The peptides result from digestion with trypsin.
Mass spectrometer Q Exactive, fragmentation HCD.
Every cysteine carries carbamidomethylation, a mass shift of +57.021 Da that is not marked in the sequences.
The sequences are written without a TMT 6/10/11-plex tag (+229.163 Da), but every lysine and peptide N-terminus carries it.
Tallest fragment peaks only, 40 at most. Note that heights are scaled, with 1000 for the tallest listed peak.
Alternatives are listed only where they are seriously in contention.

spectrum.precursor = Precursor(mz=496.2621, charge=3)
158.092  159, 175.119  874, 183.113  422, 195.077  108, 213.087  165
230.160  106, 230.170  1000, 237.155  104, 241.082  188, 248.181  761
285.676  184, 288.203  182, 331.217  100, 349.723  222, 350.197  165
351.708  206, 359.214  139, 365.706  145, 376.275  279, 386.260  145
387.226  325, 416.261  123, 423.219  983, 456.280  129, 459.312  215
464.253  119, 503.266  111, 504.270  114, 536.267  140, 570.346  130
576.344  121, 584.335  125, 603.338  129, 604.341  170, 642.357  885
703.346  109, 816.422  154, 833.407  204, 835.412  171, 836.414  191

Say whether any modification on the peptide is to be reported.
Negative.

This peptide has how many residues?
The peptide is 10 residues long.

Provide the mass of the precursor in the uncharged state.
1485.764 Da, the result of (m/z minus 1.00728) times 3.

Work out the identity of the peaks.
175.119 y1, 288.203 y2, 416.261 y3, 642.357 y5, 237.155 b2++, 365.706 b4++, 423.219 b5++, 536.267 b7++, 158.092 y1-NH3, 456.280 b2-NH3, 584.335 b3-NH3, 230.170 intact tag

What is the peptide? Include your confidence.
SRQEDPEQLR
Conf.: very likely

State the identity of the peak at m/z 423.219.
At m/z 423.219 the ion is b5++, which denotes the first 5 residues (SRQED), charge 2+.

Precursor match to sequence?
m/z calculated: 496.2652. Resulting error: -6.3 ppm.